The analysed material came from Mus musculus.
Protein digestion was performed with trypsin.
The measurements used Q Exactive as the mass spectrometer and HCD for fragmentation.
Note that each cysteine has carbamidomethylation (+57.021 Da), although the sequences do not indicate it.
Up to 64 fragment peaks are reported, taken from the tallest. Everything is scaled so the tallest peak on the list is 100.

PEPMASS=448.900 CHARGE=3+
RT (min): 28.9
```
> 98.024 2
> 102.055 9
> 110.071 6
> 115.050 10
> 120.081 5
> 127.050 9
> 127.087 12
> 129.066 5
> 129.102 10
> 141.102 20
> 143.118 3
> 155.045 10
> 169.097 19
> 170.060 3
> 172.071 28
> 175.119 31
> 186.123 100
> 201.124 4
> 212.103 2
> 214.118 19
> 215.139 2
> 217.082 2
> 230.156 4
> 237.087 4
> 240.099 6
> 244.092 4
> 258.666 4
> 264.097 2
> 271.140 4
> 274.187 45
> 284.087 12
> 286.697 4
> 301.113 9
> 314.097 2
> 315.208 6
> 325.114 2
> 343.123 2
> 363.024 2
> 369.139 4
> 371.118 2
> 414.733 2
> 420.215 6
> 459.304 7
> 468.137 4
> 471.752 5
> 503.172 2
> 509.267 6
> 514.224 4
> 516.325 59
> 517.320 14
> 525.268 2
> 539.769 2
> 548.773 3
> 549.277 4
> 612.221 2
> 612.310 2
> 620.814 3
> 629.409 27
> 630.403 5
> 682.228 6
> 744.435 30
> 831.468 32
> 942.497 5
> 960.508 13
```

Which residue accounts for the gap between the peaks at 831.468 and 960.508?
The spacing comes out at 129.040. That corresponds to glutamate (E), residue mass 129.043.

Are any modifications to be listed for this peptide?
Yep: a diglycine remnant of ubiquitin on K9.

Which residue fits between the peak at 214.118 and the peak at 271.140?
The residue mass of glycine (G) is 57.021, which matches the gap of 57.022.

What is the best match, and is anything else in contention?
NVGNESDIK[GG]VR (0.99)

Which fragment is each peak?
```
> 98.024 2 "?"
> 102.055 9 "immonium E"
> 110.071 6 "?"
> 115.050 10 "?"
> 120.081 5 "?"
> 127.050 9 "?"
> 127.087 12 "?"
> 129.066 5 "?"
> 129.102 10 "?"
> 141.102 20 "?"
> 143.118 3 "?"
> 155.045 10 "?"
> 169.097 19 "?"
> 170.060 3 "?"
> 172.071 28 "internal-GN"
> 175.119 31 "y1"
> 186.123 100 "a2"
> 201.124 4 "?"
> 212.103 2 "?"
> 214.118 19 "b2"
> 215.139 2 "?"
> 217.082 2 "internal-ES"
> 230.156 4 "?"
> 237.087 4 "?"
> 240.099 6 "?"
> 244.092 4 "internal-NE"
> 258.666 4 "y3^2"
> 264.097 2 "?"
> 271.140 4 "b3"
> 274.187 45 "y2"
> 284.087 12 "?"
> 286.697 4 "?"
> 301.113 9 "internal-GNE"
> 314.097 2 "?"
> 315.208 6 "y4^2"
> 325.114 2 "?"
> 343.123 2 "?"
> 363.024 2 "?"
> 369.139 4 "?"
> 371.118 2 "?"
> 414.733 2 "?"
> 420.215 6 "?"
> 459.304 7 "?"
> 468.137 4 "?"
> 471.752 5 "y7-H2O^2"
> 503.172 2 "?"
> 509.267 6 "?"
> 514.224 4 "b5"
> 516.325 59 "y3"
> 517.320 14 "?"
> 525.268 2 "?"
> 539.769 2 "?"
> 548.773 3 "?"
> 549.277 4 "?"
> 612.221 2 "?"
> 612.310 2 "?"
> 620.814 3 "?"
> 629.409 27 "y4"
> 630.403 5 "?"
> 682.228 6 "?"
> 744.435 30 "y5"
> 831.468 32 "y6"
> 942.497 5 "y7-H2O"
> 960.508 13 "y7"
```